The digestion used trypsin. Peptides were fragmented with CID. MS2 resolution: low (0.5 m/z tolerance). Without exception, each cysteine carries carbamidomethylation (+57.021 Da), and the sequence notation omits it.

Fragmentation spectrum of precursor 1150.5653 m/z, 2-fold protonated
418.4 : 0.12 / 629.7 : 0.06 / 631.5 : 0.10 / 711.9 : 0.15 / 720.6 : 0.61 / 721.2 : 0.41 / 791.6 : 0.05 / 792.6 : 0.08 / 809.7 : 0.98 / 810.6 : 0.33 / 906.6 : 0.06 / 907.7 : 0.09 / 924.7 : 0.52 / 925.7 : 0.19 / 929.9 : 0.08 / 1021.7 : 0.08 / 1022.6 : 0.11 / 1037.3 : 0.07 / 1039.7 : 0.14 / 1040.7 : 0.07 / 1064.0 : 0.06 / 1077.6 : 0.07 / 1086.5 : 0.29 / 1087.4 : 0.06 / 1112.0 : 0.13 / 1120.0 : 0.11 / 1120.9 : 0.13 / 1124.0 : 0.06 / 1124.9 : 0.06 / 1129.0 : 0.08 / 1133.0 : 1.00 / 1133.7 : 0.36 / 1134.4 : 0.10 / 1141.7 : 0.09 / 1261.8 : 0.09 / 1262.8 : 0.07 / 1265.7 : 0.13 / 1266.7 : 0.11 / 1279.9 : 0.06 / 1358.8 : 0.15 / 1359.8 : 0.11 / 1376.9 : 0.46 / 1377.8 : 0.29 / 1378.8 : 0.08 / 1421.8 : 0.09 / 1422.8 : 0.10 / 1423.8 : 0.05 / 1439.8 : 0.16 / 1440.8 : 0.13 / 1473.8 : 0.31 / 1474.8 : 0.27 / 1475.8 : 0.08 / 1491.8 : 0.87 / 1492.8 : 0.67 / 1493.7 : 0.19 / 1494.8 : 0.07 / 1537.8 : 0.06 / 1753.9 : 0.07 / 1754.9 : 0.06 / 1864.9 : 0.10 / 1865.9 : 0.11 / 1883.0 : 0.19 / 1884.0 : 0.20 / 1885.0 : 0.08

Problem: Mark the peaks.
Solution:
y3 +KDR 418.4
y6 +YVE 809.7
y7 +D 924.7
y8 +D 1039.7
y11 +LMR 1439.8
y11^2 720.6
y15^2 929.9
y18^2 +VTL 1086.5
b11 1261.8
b11^2 631.5
b12 +D 1376.9
b13 +D 1491.8
b15 +YV 1753.9
b16 +E 1883.0
b18^2 +KD 1064.0
y6-H2O 791.6
y6-NH3 792.6
y7-H2O 906.6
y7-NH3 907.7
y8-H2O 1021.7
y8-NH3 1022.6
y11-H2O 1421.8
y11-NH3 1422.8
y12-NH3 1537.8
b12-H2O 1358.8
b13-H2O 1473.8
b16-H2O 1864.9
parent-H2O^2 1141.7
y6 M+1 810.6
y7 M+1 925.7
y8 M+1 1040.7
b11 M+1 1262.8
b12 M+1 1377.8
y11-NH3 M+1 1423.8
y11 M+1 1440.8
b13-H2O M+1 1474.8
b13 M+1 1492.8
b15 M+1 1754.9
b16-H2O M+1 1865.9
b16 M+1 1884.0

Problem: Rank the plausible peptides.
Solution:
* EVTLGFVDLMRDDYVEKDR	firm

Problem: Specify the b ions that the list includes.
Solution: b11, b12, b13, b15, b16 and b18.

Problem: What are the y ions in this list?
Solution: y3, y6, y7, y8, y11, y15 and y18.

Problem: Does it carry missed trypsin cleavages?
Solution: Cleavage did not occur after R11 and K17; the total is 2.

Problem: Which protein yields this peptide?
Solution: Ribulose bisphosphate carboxylase large chain (rbcL, P00877), residues 340 to 358.